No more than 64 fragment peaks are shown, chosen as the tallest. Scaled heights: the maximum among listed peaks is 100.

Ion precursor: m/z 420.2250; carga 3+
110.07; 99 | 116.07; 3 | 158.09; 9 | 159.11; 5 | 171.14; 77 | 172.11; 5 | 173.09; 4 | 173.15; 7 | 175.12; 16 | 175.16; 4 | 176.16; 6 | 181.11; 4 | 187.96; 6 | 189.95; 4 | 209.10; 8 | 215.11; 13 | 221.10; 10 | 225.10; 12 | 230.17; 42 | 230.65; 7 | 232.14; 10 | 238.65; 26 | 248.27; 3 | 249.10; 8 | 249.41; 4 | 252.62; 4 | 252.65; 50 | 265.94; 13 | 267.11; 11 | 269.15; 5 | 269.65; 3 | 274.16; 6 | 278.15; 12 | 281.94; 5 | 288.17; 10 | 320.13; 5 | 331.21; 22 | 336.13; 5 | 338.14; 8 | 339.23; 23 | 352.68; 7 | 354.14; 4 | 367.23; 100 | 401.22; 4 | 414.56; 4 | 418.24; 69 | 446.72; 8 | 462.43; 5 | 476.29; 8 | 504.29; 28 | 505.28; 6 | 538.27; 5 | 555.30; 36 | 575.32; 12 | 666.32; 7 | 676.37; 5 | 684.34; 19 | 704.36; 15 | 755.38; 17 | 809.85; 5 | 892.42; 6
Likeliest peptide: [TMT6plex]-HHAEHSVGR
Posterior probability: 99%
Elemental formula: C50[13C]4H84N19[15N]O15; Calculated monoisotopic mass: 1257.6530 Da; Precursor error: +0.2 ppm; Explained intensity: 74%; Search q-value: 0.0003; From protein: Fibronectin (Fn1, P11276); Species: Mus musculus; Observed mass: 1257.653 Da
Identified fragments: 175.12 (y1 +R), 232.14 (y2 +G), 331.21 (y3 +V), 418.24 (y4 +S), 555.30 (y5 +H), 278.15 (y5^2), 684.34 (y6 +E), 755.38 (y7 +A), 446.72 (y8^2 +H), 367.23 (b1 +[TMT6plex]-H), 504.29 (b2 +H), 252.65 (b2^2), 575.32 (b3 +A), 288.17 (b3^2), 704.36 (b4 +E), 352.68 (b4^2), 158.09 (y1-NH3), 215.11 (y2-NH3), 538.27 (y5-NH3), 269.15 (y5-H2O^2), 339.23 (a1), 476.29 (a2), 676.37 (a4), 181.11 (HA-CO internal), 209.10 (HA internal), 225.10 (HS internal), 249.10 (EH-H2O internal), 267.11 (EH internal), 320.13 (HAE-H2O internal), 338.14 (HAE internal), 354.14 (EHS internal), 110.07 (H immonium), 230.17 (cleaved tag)

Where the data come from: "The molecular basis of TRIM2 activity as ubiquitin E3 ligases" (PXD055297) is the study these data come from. Organisms in this study: Homo sapiens and Mus musculus. Conditions of this sample: method: TMT isobaric labelling, high pH reversed-phase fractionation, nanoLC-MS/MS DDA; fraction: fraction 3. Digestion of the proteins employed trypsin. The method of fragmentation was HCD.